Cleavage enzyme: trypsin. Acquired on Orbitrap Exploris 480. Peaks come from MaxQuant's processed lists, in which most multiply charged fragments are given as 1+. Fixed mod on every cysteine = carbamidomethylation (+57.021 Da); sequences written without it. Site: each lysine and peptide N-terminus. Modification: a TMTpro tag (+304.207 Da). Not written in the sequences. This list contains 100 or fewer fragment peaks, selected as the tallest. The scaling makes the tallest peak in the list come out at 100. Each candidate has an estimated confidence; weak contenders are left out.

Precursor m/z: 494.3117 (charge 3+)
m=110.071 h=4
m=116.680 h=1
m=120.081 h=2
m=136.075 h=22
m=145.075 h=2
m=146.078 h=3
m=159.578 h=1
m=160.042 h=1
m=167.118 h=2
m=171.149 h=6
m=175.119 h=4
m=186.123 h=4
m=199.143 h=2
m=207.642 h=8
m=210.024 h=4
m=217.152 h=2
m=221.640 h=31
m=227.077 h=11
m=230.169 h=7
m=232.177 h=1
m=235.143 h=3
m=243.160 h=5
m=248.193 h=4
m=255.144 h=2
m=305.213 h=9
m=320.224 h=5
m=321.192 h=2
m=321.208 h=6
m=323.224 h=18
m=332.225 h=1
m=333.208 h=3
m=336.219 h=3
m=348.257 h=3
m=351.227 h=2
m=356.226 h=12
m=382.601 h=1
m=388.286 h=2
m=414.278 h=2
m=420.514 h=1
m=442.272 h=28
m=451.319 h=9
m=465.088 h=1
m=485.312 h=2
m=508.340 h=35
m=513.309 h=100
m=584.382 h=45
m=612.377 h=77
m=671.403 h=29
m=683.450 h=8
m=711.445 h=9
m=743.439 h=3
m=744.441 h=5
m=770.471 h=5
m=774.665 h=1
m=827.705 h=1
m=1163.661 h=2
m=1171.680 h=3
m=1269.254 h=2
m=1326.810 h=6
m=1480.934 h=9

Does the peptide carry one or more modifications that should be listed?
None to report.

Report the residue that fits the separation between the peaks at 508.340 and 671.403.
The residue mass of tyrosine (Y) is 163.063, which matches the gap of 163.063.

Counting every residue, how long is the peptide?
A total of 8 residues.

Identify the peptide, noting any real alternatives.
HAVVVYGK
Estimated confidence: 99%

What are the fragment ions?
{"H immonium": 110.071, "Y immonium": 136.075, "int VV-CO": 171.149, "int VV": 199.143, "b1++": 221.640, "tag ion": 305.213, "b4++": 356.226, "a1": 414.278, "b1": 442.272, "y1": 451.319, "a2": 485.312, "y2": 508.340, "b2": 513.309, "a3": 584.382, "b3": 612.377, "y3": 671.403, "a4": 683.450, "b4": 711.445, "y4": 770.471}

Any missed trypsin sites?
None.